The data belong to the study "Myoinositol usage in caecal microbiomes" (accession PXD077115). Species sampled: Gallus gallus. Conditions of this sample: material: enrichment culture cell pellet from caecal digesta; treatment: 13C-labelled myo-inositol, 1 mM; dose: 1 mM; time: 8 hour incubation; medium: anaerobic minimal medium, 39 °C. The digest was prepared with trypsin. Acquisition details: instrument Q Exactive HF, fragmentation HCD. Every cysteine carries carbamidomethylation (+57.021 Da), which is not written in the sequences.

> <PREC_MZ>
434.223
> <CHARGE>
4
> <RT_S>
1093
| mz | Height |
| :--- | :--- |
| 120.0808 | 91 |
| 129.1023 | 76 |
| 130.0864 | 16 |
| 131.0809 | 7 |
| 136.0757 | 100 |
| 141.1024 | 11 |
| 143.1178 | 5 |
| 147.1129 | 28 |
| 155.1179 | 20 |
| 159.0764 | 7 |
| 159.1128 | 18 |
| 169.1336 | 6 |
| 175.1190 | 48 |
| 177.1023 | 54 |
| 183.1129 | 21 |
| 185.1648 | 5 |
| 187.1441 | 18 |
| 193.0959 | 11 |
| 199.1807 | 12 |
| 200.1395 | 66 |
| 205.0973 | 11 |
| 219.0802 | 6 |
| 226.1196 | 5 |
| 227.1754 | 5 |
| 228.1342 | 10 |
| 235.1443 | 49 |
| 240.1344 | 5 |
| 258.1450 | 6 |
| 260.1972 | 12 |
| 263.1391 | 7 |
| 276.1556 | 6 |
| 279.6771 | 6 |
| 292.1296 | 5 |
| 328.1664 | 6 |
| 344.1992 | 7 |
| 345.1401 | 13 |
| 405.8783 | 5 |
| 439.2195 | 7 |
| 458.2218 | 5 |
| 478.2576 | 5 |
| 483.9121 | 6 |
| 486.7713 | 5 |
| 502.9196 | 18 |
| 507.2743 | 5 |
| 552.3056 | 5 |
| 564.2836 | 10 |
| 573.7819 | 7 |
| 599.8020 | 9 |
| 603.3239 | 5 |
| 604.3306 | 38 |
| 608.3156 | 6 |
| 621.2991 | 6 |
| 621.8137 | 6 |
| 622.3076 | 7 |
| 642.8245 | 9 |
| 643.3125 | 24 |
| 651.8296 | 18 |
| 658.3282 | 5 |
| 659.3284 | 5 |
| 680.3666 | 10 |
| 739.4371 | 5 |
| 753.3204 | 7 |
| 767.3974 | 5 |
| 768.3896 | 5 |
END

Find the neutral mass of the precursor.
A neutral mass of 1732.863 Da follows from (m/z − 1.00728) × 4.

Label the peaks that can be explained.
mz,ion
175.1190,y1
279.6771,y4 2+
344.1992,y5 2+
486.7713,y7 2+
608.3156,y10 2+
405.8783,y10 3+
651.8296,y11 2+
483.9121,y12 3+
502.9196,y13 3+
228.1342,b2
478.2576,y7-NH3 2+
564.2836,y9-NH3 2+
599.8020,y10-NH3 2+
642.8245,y11-H2O 2+
643.3125,y11-NH3 2+
200.1395,a2
292.1296,GFS internal
120.0808,Imm-F

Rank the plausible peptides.
NLGFSAGDREENIRR (confidence 99%)

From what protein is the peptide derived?
3'-phosphoadenosine 5'-phosphosulfate synthase 2 (PAPSS2, A0A8V0ZJE4), residues 163 to 177.

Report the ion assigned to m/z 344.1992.
The peak at m/z 344.1992 belongs to y5 2+, i.e. the last 5 residues (ENIRR), charge 2+.

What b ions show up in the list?
b2.